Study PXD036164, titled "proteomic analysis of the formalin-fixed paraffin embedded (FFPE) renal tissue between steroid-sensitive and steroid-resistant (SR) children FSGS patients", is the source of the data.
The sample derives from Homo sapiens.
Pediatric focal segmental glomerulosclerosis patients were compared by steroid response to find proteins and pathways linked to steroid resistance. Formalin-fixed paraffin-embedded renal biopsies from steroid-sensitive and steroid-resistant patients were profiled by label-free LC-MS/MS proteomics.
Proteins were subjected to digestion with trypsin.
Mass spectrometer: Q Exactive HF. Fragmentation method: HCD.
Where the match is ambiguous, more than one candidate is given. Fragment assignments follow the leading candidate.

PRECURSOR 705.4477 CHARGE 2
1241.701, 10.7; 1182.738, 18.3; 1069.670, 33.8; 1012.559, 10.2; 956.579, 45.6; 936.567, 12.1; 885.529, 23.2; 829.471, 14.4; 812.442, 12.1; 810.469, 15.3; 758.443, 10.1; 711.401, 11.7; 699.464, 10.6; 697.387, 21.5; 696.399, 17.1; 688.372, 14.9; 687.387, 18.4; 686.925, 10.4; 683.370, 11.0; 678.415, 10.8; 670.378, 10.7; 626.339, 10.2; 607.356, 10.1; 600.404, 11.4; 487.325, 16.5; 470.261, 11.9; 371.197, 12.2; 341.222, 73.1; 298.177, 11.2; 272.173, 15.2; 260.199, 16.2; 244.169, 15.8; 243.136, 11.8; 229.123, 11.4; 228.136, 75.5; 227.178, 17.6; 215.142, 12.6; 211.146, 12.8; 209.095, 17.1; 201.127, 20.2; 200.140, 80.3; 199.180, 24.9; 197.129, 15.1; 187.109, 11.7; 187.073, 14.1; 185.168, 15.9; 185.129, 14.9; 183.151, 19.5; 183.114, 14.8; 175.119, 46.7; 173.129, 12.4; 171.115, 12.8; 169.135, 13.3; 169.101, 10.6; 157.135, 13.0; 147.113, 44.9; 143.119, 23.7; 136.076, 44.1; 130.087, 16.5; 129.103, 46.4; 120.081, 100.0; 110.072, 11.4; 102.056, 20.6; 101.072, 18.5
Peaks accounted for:
y1-18 129.103
y1-17 130.087
y1 147.113
a2 200.140
b2 228.136
y2 260.199
b3 341.222
internal-LAE[Carbamidomethyl]V 470.261
y4 487.325
y5 600.404
y6 699.464
b6 711.401
b7 810.469
y7 885.529
y8 956.579
y9 1069.670
y10 1182.738
Possible peptides: {"NLLLAE[Carbamidomethyl]VINIIK": 0.90}
Mods: carbamidomethylation on E6
Formula: C65H116N16O18
Calculated mass: 1408.8654 Da
Bonds covered: 9 of 11
Taxon: Homo sapiens
Precursor neutral mass: 1408.881 Da